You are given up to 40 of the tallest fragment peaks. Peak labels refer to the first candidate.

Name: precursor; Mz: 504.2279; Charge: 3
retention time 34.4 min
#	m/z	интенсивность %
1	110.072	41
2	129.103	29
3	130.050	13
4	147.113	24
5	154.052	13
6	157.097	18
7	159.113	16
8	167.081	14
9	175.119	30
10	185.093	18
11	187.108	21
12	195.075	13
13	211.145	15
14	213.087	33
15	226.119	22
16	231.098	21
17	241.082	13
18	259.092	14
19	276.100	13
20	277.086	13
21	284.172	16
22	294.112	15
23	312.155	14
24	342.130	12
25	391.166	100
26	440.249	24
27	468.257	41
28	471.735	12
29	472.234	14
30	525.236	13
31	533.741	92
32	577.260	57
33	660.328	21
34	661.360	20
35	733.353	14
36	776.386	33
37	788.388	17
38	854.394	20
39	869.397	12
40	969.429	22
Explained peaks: 110.072 is Imm-H | 129.103 is y1-18 | 147.113 is y1 | 157.097 is int SP-28 | 159.113 is int VS-28 | 167.081 is int SP-18 | 185.093 is int SP | 187.108 is int VS | 213.087 is int PD | 226.119 is y4-17^2+ | 231.098 is a2 | 241.082 is b2-18 | 259.092 is b2 | 284.172 is y2 | 342.130 is int PDE | 468.257 is y4 | 525.236 is y9-17^2+ | 533.741 is y9^2+ | 577.260 is y10^2+ | 854.394 is y7 | 969.429 is y8
First choice: EEVSPDEQEPSHK 99%
Modifications: none
Elemental formula: C62H95N17O27
Intensity explained: 58%
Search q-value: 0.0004
Protein's organism: Mus musculus
Precursor neutral mass: 1509.662 Da
Order not shown by the fragments: E7-E9, P10-S11

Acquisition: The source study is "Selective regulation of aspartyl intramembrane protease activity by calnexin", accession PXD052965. Origin (species): Mus musculus. Experimental condition: material: testis; treatment: immunoprecipitation with anti-SPPL2c beads; extract: 0.5% DDM lysate, on-bead tryptic digest. Enzyme: trypsin. MS instrument: Q Exactive HF.